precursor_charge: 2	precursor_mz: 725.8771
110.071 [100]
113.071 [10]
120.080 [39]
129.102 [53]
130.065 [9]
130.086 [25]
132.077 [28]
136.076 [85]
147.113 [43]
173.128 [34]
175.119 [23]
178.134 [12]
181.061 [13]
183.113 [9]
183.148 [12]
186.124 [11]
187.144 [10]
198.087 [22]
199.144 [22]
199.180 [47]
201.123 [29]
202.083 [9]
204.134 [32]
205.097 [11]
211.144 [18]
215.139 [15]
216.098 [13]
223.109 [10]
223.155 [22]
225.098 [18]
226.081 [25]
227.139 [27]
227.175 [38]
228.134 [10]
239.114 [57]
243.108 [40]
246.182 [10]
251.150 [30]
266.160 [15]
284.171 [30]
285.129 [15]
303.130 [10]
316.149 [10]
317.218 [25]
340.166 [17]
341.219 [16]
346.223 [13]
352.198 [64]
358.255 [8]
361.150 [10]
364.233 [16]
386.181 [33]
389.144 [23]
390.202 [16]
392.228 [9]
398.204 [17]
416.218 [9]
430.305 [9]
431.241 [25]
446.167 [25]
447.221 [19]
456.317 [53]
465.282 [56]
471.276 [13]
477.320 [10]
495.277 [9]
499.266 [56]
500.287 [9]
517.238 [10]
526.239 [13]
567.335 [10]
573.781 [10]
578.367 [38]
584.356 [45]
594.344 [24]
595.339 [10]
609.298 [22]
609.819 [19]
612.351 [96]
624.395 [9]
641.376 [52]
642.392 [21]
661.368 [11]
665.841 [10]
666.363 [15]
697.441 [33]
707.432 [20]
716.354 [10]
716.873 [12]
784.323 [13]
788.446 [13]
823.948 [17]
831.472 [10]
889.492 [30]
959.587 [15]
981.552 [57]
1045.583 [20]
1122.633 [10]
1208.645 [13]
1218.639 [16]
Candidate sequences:
1) QNYGVTFPIFHK (confident)
Modified residues: none
Calculated monoisotopic mass: 1449.7405 Da
Precursor mass error: -0.6 ppm
Share of listed intensity explained: 29%
Cleavages seen: 8 of 11
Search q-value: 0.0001
Protein match: Probable glutathione peroxidase 8 (Gpx8, Q9D7B7)
Stretches of unproven order: Q1-N2, G4-V5, P8-I9
Assignments: {"147.113": "y1", "284.171": "y2", "431.241": "y3", "641.376": "y5", "788.446": "y6", "889.492": "y7", "1045.583": "y9", "1208.645": "y10", "243.108": "b2", "129.102": "y1-H2O", "130.086": "y1-NH3", "266.160": "y2-H2O", "225.098": "b2-H2O", "226.081": "b2-NH3", "389.144": "b3-NH3", "446.167": "b4-NH3", "716.873": "precursor-H2O^2+", "110.071": "Imm-H", "120.080": "Imm-F", "136.076": "Imm-Y"}

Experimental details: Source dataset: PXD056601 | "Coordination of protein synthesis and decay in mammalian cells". The sample was sourced from Mus musculus. Proteolysis was carried out with trypsin. Acquisition details: instrument Orbitrap Exploris 480, fragmentation HCD.